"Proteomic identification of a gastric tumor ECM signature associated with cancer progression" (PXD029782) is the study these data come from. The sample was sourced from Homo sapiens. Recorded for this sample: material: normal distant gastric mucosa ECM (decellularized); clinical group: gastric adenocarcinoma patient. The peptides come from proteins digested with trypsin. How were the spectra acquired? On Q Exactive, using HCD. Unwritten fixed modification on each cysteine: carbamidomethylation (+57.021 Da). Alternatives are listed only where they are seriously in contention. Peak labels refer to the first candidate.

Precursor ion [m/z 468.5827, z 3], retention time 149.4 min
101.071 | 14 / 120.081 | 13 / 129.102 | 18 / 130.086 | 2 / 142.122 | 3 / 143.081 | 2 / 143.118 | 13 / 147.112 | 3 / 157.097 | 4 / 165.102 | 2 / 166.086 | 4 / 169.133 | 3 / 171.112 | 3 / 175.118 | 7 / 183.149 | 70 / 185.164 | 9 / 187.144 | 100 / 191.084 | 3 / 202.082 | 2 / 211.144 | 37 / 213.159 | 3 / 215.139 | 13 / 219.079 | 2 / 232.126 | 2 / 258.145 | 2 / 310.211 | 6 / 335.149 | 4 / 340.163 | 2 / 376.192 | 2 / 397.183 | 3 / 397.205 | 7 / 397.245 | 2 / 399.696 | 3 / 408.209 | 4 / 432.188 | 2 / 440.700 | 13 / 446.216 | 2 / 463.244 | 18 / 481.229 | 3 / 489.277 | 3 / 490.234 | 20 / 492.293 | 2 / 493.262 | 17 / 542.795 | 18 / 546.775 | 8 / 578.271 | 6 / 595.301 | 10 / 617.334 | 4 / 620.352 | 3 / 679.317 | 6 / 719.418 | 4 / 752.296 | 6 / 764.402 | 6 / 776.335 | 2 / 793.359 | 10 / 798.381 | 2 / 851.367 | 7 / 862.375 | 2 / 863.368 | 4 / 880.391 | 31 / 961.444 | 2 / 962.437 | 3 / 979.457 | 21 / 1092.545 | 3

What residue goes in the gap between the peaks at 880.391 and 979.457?
The gap comes to 99.066. The residue that fits is valine (V), residue mass 99.068.

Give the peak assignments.
129.102: y1-H2O, 130.086: y1-NH3, 147.112: y1, 183.149: int. LP-CO, 185.164: int. IV-CO, 187.144: a2, 202.082: int. SN, 211.144: int. LP, 213.159: int. IV, 215.139: b2, 232.126: y3++, 310.211: int. PIV, 340.163: y5++, 397.183: y6++, 397.205: y10+++, 397.245: int. PIVS, 432.188: y7-NH3++, 440.700: y7++, 446.216: y3-NH3, 463.244: y3, 481.229: y8-H2O++, 490.234: y8++, 546.775: y9++, 578.271: y4, 595.301: y10++, 679.317: y5, 776.335: y6-NH3, 793.359: y6, 862.375: y7-H2O, 863.368: y7-NH3, 880.391: y7, 961.444: y8-H2O, 962.437: y8-NH3, 979.457: y8, 1092.545: y9

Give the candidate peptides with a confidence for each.
TLPIVSNTDCRK - secure, 99%